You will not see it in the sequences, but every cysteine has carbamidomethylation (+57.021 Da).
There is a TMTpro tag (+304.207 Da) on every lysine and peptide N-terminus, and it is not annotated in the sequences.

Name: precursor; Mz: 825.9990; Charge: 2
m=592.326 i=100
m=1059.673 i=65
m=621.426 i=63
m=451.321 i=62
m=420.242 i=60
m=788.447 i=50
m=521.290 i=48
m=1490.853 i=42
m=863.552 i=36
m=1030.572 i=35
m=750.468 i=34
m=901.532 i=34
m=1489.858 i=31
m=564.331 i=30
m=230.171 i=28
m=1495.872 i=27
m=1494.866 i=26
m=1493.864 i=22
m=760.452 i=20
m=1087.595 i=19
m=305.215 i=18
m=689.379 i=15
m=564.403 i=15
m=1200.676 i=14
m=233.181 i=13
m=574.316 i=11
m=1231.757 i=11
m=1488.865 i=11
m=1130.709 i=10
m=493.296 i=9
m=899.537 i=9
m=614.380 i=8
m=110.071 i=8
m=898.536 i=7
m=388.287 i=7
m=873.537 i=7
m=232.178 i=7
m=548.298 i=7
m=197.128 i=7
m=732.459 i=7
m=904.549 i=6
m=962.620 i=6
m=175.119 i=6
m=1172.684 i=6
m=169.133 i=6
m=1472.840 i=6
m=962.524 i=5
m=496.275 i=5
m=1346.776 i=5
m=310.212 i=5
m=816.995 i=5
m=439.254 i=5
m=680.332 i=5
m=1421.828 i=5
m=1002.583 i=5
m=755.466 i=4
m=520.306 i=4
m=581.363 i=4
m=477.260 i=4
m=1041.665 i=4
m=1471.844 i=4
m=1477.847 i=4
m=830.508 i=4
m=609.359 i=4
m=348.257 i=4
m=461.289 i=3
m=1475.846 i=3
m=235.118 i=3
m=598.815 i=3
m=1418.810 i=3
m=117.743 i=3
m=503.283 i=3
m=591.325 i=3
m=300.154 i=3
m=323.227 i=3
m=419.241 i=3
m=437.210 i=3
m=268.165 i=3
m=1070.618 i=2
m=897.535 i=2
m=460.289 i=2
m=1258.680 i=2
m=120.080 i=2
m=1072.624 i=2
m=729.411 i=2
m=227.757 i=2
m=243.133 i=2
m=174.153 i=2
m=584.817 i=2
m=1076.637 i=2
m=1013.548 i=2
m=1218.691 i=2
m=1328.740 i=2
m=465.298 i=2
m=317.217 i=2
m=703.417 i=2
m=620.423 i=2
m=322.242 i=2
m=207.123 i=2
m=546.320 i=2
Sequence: DTAPVLEGLK, probability 99%
PTMs: only the fixed ones
Formula: C62[13C]14H129N13[15N]4O22
Theoretical neutral mass: 1649.9849 Da
Precursor mass error: -0.9 ppm
Intensity explained: 68%
Protein: Mitochondrial proton/calcium exchanger protein (LETM1, O95202)
Position in protein: 527-536
Species: Homo sapiens
Observed mass: 1649.983 Da
What each peak is:
y1	451.321
y2	564.403
y3	621.426
y4	750.468
y5	863.552
y6	962.620
y7	1059.673
y8	1130.709
y9	1231.757
b1	420.242
b2	521.290
b3	592.326
b4	689.379
b5	788.447
b6	901.532
b7	1030.572
b8	1087.595
b9	1200.676
y4-H2O	732.459
y7-H2O	1041.665
b2-H2O	503.283
b3-H2O	574.316
a2	493.296
a3	564.331
a5	760.452
a6	873.537
a7	1002.583
a9	1172.684
parent-H2O++	816.995
PV-CO internal	169.133
PV internal	197.128
LE internal	243.133
APV internal	268.165
LEG internal	300.154
PVL internal	310.212
PVLE internal	439.254
PVLEG internal	496.275
PVLEGL internal	609.359
cleaved tag	305.215

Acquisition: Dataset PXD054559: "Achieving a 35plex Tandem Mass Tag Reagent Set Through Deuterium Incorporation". The sample was prepared from Homo sapiens. Sample details: material: cells. The protease here was trypsin. How were the ions fragmented? By HCD.